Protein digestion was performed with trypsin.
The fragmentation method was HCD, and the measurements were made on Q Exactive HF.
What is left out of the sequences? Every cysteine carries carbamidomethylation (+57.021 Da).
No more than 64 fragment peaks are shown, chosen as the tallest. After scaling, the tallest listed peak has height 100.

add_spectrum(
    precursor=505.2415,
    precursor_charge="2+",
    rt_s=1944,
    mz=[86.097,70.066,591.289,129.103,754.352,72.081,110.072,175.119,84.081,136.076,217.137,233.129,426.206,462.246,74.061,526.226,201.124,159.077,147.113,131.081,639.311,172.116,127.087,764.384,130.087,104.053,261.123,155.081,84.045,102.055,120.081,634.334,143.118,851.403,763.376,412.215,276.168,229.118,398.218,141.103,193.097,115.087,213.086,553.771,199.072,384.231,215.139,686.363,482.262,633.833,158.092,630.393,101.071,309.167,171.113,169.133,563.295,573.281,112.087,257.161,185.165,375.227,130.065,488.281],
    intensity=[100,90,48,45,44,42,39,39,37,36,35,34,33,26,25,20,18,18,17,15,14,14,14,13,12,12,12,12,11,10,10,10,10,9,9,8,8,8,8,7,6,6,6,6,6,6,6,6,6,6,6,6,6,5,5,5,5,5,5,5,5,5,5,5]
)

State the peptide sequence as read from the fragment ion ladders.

Precursor m/z = 505.2415, charge = 2+, neutral mass = 1008.468 Da.

y-ion series, C-terminus onward, starting at 19.018 (water plus a proton):
y1 175.119: +156.101 = R
y2 276.168: +101.049 = T
y3 462.246: +186.078 = W
y4 591.289: +129.043 = E
y5 754.352: +163.063 = Y
y6 851.403: +97.051 = P
Mass difference, last y ion to MH+: 158.07 = a gap, perhaps A + S, or G + T

Combined: [158.07]PYEWTR. These steps give only the mass of each gap.

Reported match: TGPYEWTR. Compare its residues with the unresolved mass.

158.07: TG, 158.069 by calculation
Peptide mass: 1008.466 Da (calculated).

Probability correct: 0.99
Marked peaks:
- immonium P, 70.07
- a1, 74.06
- immonium E-H2O, 84.05
- immonium E, 102.06
- immonium R-NH3, 112.09
- a2, 131.08
- immonium Y, 136.08
- y1-NH3, 158.09
- b2, 159.08
- y1, 175.12
- y2, 276.17
- y6^2+, 426.21
- y3, 462.25
- y4-H2O, 573.28
- y4, 591.29
- y5, 754.35
- y6, 851.40